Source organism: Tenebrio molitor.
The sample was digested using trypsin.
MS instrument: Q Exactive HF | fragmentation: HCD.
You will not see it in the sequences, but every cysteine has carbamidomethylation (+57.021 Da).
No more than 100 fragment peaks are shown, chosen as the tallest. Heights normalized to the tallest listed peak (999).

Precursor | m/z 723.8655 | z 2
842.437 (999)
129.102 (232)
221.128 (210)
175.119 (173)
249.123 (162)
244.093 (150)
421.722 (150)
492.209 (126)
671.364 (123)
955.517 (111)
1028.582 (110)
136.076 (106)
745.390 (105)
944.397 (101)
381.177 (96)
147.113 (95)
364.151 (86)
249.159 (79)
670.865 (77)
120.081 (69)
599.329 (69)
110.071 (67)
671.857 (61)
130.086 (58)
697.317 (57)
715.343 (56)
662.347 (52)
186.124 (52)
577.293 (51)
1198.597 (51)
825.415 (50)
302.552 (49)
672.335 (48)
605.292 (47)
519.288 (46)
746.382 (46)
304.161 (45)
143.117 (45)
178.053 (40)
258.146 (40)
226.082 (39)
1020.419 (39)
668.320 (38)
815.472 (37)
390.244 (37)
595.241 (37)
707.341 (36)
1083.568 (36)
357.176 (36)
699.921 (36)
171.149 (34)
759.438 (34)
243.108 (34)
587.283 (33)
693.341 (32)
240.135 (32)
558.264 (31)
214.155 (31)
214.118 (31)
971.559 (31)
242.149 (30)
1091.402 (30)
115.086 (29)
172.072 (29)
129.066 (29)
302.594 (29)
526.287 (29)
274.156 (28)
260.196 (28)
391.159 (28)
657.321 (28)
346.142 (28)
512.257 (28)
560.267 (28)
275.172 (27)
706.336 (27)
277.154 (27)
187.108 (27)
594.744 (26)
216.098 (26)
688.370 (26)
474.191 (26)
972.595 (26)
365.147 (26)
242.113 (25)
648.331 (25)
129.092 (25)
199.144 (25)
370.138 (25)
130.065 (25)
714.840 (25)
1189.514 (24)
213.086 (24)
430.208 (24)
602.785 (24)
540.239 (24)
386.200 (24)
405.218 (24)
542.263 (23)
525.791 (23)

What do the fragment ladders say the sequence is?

The 2+ precursor at m/z 723.8655 corresponds to a neutral mass of 1445.716 Da.

y ladder, starting at 19.018 for water plus a proton, read from the C-terminus:
y1 175.119: +156.101 = R
y3 390.244: +215.125 = a gap (could be K + S, in either order)
y4 519.288: +129.044 = E
y5 648.331: +129.043 = E
y6 745.390: +97.059 = P
y7 842.437: +97.047 = P
y8 955.517: +113.080 = L/I
y10 1198.597: +243.080 = a gap (could be D + Q, or E + N, in either order)
Last y -> MH+ (whole peptide): 248.13 = a gap (could be F + T, in either order)

The b ladder begins at 1.007 (a proton) and is read from the N-terminus:
b2 249.123: +248.116 = a gap (could be F + T, in either order)
b3 364.151: +115.028 = D
b4 492.209: +128.058 = Q
b5 605.292: +113.083 = L/I

Reading, N- to C-terminus: {248.116}DQLPPEE{215.125}R (unresolved stretches are given as masses). Read L as L or I.

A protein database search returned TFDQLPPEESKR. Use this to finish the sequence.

Gap 248.116 -> TF (248.116)
Gap 215.125 -> SK (215.127)
Whole peptide: calculated 1445.715 Da, measured 1445.716.

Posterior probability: 99%
What each peak is:
842.437: y7
221.128: a2
175.119: y1
249.123: b2
244.093: internal-DQ
421.722: y7(2+)
492.209: b4
955.517: y8
745.390: y6
364.151: b3
120.081: immonium F
1198.597: y10
825.415: y7-17
605.292: b5
519.288: y4
668.320: internal-PPEESK
390.244: y3
357.176: internal-DQL
587.283: b5-18
214.155: internal-QL-28
242.149: internal-QL
391.159: internal-FDQ
346.142: b3-18
216.098: internal-DQ-28
648.331: y5